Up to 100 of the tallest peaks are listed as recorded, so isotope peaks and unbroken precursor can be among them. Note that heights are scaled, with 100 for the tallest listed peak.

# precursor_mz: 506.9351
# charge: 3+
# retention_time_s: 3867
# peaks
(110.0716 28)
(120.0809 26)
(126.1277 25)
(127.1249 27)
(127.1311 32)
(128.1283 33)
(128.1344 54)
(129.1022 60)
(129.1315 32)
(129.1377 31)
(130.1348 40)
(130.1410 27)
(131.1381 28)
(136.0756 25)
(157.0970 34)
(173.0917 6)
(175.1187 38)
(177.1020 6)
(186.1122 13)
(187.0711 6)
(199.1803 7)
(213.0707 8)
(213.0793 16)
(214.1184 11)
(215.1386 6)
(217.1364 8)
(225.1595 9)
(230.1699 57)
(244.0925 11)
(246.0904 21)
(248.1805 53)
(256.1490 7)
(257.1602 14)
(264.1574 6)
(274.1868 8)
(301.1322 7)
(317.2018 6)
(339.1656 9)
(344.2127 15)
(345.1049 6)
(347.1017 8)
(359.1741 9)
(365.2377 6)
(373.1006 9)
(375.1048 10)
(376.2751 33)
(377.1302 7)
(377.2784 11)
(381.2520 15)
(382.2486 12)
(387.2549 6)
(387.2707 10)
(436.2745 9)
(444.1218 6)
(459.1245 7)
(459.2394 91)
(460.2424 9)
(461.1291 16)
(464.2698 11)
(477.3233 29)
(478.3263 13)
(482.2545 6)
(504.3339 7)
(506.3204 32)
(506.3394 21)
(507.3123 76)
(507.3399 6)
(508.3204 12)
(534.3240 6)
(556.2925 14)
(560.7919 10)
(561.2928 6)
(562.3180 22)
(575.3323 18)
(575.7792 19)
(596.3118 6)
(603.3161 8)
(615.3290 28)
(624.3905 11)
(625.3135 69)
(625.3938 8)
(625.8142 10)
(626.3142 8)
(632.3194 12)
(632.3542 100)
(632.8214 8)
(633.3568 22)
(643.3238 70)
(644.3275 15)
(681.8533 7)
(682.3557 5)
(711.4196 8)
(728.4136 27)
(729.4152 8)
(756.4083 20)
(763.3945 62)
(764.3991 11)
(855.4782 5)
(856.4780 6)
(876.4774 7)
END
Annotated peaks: {"175.1187": "y1 +R", "274.1868": "y2 +V", "387.2707": "y3 +I", "575.3323": "y5 +GM", "632.3542": "y6 +G", "763.3945": "y7 +M", "876.4774": "y8 +I", "482.2545": "y9^2 +S", "344.2127": "b1 +(+229.16)-N", "459.2394": "b2 +D", "556.2925": "b3 +P", "643.3238": "b4 +S", "756.4083": "b5 +I", "257.1602": "y2-NH3", "615.3290": "y6-NH3", "625.3135": "b4-H2O", "728.4136": "a5", "246.0904": "int(MGG)", "359.1741": "int(IMGG)", "377.1302": "int(MGGM)", "230.1699": "cleaved tag", "126.1277": "tag reporter", "127.1249": "tag reporter", "127.1311": "tag reporter", "128.1283": "tag reporter", "128.1344": "tag reporter", "129.1315": "tag reporter", "129.1377": "tag reporter", "130.1348": "tag reporter", "130.1410": "tag reporter", "131.1381": "tag reporter", "460.2424": "b2 isotope", "626.3142": "b4-H2O isotope", "633.3568": "y6 isotope", "644.3275": "b4 isotope", "729.4152": "a5 isotope", "764.3991": "y7 isotope"}
Proposed sequence: (+229.16)-NDPSIMGGMIVR
Conf.: very high, 99%
Mods: a TMT 6/10/11-plex tag on the N-terminus | Formula: C61[13C]4H112N17[15N]O19S2 | Calculated monoisotopic mass: 1517.7897 Da | Mass error: -4.1 ppm | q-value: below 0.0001 | Source protein: ATP synthase peripheral stalk subunit OSCP, mitochondrial (ATP5PO, A0A9L0SXV8) | Residues: 191-202 | Organism: Equus caballus | Measured neutral mass: 1517.783 Da | Residues the ladder does not order: G8-M9

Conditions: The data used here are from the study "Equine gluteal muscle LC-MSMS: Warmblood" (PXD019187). The sample under study is from Equus caballus. Sample details: strain: Warmblood; material: gluteus medius muscle; mixed groups: myofibrillar myopathy and control horses in one TMT10 set; extract: RIPA buffer protein extract, tryptic peptides. Proteins were cut into peptides with trypsin. MS used: Q Exactive HF.